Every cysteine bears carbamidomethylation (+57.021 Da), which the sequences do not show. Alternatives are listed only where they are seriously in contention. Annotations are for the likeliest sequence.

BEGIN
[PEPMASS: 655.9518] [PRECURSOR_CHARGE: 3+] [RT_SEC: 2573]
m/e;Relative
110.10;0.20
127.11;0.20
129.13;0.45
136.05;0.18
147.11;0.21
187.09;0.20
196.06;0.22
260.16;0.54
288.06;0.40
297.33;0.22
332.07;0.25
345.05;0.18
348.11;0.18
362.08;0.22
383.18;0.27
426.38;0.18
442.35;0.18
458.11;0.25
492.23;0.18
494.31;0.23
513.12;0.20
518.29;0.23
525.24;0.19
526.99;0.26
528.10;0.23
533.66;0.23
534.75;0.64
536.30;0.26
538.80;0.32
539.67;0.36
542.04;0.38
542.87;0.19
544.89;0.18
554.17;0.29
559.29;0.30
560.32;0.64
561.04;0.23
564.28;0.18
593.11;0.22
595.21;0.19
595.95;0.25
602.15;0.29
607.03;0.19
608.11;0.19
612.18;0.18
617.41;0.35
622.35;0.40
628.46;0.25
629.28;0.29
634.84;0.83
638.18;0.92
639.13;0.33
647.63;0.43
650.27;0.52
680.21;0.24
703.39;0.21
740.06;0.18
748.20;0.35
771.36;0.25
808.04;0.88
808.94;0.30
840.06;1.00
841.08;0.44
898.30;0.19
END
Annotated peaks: 147.11 = y1 +K; 898.30 = y8; 771.36 = y13++; 840.06 = y14++ +H; 622.35 = y15+++ +W; 288.06 = b2 +TW; 554.17 = b4 +HE; 534.75 = b8++; 129.13 = y1-H2O; 559.29 = y5-H2O; 536.30 = b4-H2O; 260.16 = a2 or y2-H2O; 560.32 = y14+++ or y5-NH3; 650.27 = prec-H2O+++; 110.10 = Imm-H
Suggested sequence: TWHERDQDM[+15.9949]SSPTTMK
Reliability: possible
Not ruled out: TWHERDQDMSSPTTM[+15.9949]K (possible)
Measured neutral mass: 1964.834 Da

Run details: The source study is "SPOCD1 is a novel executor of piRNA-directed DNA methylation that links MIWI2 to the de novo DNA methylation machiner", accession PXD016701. Taxonomy: Mus musculus. Conditions of this sample: material: foetal testis; time: embryonic day 16.5; genotype: Spocd1 HA-tagged (Spocd1HA/+); treatment: benzonase; extract: anti-HA immunoprecipitation. Digestion protease: trypsin. Data were collected with HCD fragmentation on Orbitrap Fusion Lumos. The fragment scans are low resolution (about ±0.5 m/z).